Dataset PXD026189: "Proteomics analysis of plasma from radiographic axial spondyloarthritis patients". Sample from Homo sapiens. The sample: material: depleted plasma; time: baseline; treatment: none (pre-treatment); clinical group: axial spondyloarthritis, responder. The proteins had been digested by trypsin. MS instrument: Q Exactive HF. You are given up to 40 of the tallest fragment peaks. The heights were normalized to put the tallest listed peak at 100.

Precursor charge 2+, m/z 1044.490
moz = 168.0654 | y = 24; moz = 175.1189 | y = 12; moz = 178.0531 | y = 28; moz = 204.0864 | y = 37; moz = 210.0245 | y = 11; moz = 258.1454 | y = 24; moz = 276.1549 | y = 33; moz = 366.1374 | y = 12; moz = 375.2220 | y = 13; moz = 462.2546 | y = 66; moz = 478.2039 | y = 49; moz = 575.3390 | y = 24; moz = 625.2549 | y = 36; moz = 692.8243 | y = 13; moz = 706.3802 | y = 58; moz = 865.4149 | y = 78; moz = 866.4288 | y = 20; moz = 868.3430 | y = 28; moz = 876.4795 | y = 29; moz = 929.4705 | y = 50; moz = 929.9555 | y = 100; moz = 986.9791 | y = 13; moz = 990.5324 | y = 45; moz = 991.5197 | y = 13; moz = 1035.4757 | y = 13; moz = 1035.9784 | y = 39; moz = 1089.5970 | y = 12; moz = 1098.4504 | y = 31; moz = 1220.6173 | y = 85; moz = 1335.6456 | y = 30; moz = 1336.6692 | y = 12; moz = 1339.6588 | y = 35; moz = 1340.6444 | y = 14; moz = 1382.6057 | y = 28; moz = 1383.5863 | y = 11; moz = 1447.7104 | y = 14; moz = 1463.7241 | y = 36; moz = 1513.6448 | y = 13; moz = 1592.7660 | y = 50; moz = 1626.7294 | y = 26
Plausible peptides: {"DDKHEQDMVNGIMLSVEK": "99%"}
Modified residues: none
Elemental formula: C86H142N24O32S2
Calculated monoisotopic mass: 2086.9663 Da
Matched intensity: 65%
Bond coverage: 15 of 17
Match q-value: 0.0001
Taxon: Homo sapiens
Observed mass: 2086.965 Da
Order taken from the database: G11-I12, E17-K18
Interpreted peaks:
y2+ 276.1549
y3+ 375.2220
y4+ 462.2546
y5+ 575.3390
y6+ 706.3802
y8+ 876.4795
y9+ 990.5324
y10+ 1089.5970
y12+ 1335.6456
y13+ 1463.7241
y14+ 1592.7660
y15++ 865.4149
y16++ 929.4705
y17++ 986.9791
b5+ 625.2549
b7+ 868.3430
b9+ 1098.4504
b12+ 1382.6057
b13+ 1513.6448
b14+ 1626.7294
y2-H2O+ 258.1454
b4-H2O+ 478.2039
precursor-H2O++ 1035.4757
precursor-NH3++ 1035.9784